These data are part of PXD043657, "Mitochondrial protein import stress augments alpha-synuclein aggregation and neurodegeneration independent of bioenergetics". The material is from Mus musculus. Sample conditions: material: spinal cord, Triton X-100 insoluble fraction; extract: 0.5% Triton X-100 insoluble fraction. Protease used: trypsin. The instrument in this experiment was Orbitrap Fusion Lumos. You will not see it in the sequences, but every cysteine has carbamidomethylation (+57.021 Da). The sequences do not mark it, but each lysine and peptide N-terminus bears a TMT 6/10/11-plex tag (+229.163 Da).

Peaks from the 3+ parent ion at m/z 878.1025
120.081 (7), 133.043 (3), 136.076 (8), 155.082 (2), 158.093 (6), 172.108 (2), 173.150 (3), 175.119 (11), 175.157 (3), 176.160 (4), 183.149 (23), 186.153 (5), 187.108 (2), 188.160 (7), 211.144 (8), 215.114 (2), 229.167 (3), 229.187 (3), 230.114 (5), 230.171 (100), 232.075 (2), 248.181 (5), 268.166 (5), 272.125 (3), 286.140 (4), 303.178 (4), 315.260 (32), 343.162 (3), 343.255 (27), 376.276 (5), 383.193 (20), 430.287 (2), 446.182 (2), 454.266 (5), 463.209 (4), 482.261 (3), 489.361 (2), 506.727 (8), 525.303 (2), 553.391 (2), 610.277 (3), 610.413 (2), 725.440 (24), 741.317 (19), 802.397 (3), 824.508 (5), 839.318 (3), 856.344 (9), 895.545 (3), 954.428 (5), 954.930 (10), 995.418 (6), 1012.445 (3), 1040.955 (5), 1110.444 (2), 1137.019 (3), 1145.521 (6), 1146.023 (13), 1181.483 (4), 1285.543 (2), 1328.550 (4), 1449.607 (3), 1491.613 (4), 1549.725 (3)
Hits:
- LPIGDVATQYFADRDMFCAGR, 0.99
Chemical formula: C113[13C]4H179N30[15N]O34S2
Monoisotopic mass: 2631.2777 Da
Mass error: +3.0 ppm
Intensity explained: 86%
Bond coverage: 13 of 20
Ions assigned:
120.081 7 F immonium
133.043 3 C(cam) immonium
136.076 8 Y immonium
155.082 2 ?
158.093 6 y1-NH3+
172.108 2 ?
173.150 3 ?
175.119 11 y1+
175.157 3 ?
176.160 4 ?
183.149 23 int PI-CO
186.153 5 ?
187.108 2 ?
188.160 7 ?
211.144 8 int PI
215.114 2 y2-NH3+
229.167 3 ?
229.187 3 ?
230.114 5 int TQ
230.171 100 cleaved tag
232.075 2 int CA
248.181 5 ?
268.166 5 int PIG
272.125 3 int GDV
286.140 4 int IGD
303.178 4 y3+
315.260 32 a1+
343.162 3 int GDVA
343.255 27 b1+
376.276 5 ?
383.193 20 int PIGD
430.287 2 ?
446.182 2 y4-NH3+
454.266 5 ?
463.209 4 y4+
482.261 3 int PIGDV
489.361 2 ?
506.727 8 y8++
525.303 2 ?
553.391 2 b3+
610.277 3 y5+
610.413 2 b4+
725.440 24 b5+
741.317 19 y6+
802.397 3 ?
824.508 5 b6+
839.318 3 y7-NH3+
856.344 9 y7+
895.545 3 b7+
954.428 5 y16++
954.930 10 y16++ iso1
995.418 6 y8-NH3+
1012.445 3 y8+
1040.955 5 ?
1110.444 2 y9-NH3+
1137.019 3 y20-NH3++
1145.521 6 y20++
1146.023 13 y20++ iso1
1181.483 4 y10-NH3+
1285.543 2 ?
1328.550 4 y11-NH3+
1449.607 3 ?
1491.613 4 y12-NH3+
1549.725 3 ?